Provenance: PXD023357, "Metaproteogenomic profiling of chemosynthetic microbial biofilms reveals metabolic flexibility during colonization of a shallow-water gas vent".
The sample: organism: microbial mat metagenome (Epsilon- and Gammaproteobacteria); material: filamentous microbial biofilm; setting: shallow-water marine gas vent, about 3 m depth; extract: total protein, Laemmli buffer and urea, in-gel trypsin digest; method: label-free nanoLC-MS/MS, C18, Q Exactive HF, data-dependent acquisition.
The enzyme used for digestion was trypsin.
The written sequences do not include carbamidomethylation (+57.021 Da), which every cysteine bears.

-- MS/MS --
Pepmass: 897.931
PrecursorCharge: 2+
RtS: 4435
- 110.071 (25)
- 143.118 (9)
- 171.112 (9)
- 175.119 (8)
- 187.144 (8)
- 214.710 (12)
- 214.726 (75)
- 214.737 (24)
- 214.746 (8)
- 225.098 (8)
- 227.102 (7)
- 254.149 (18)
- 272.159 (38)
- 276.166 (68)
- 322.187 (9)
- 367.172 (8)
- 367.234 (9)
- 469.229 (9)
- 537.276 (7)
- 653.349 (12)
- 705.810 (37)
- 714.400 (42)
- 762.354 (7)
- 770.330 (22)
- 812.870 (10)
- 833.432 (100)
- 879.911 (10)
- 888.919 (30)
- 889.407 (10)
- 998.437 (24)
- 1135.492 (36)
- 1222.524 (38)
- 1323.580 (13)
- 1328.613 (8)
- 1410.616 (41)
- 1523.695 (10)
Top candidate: GITISTSHVEYESDTR
Certainty: 99%
Lower-ranked matches: none found
Calculated monoisotopic mass: 1793.8432 Da | Cleavages seen: 10 of 15 | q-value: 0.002 | Measured neutral mass: 1793.847 Da
Annotated peaks: H immonium 110.071, a2 143.118, b2 171.112, y1 175.119, internal-SH 225.098, b3-H2O 254.149, b3 272.159, y2 276.166, b4-H2O 367.234, y12++ 705.810, y13++ 762.354, y6 770.330, y14++ 812.870, p-H2O++ 888.919, p-NH3++ 889.407, y8 998.437, y9 1135.492, y10 1222.524, y11 1323.580, y12 1410.616, y13 1523.695